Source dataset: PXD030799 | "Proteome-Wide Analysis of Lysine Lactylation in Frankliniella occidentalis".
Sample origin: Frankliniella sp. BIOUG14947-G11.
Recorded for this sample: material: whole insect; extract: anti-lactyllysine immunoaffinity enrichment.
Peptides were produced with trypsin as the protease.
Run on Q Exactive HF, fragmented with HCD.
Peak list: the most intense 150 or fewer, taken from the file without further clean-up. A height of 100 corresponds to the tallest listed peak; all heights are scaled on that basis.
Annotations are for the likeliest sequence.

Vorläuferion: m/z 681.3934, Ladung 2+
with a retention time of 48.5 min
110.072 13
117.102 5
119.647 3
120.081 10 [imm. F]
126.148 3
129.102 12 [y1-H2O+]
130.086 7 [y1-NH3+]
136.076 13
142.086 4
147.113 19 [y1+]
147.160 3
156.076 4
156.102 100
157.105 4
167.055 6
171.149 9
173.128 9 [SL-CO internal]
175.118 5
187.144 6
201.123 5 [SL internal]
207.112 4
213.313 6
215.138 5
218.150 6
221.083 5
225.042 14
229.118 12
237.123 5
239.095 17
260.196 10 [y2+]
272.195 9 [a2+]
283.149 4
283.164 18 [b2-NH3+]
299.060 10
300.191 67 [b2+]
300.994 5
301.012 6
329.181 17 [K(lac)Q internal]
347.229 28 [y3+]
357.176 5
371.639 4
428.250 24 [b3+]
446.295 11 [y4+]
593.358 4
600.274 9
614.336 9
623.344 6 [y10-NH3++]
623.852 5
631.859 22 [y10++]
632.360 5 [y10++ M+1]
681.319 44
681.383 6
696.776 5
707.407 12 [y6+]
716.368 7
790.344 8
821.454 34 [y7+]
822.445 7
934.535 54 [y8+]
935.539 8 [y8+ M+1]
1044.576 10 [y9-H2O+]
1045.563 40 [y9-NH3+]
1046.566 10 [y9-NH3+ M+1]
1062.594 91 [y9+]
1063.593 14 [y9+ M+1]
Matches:
1. VK(lac)QLNNFVSLK	0.90
Theoretical neutral mass: 1360.7715 Da | Precursor mass error: +0.6 ppm | Intensity explained: 59% | Backbone bonds with an ion: 9 of 10 | Neutral mass: 1360.772 Da | Order not fixed by the main ion series: N6-F7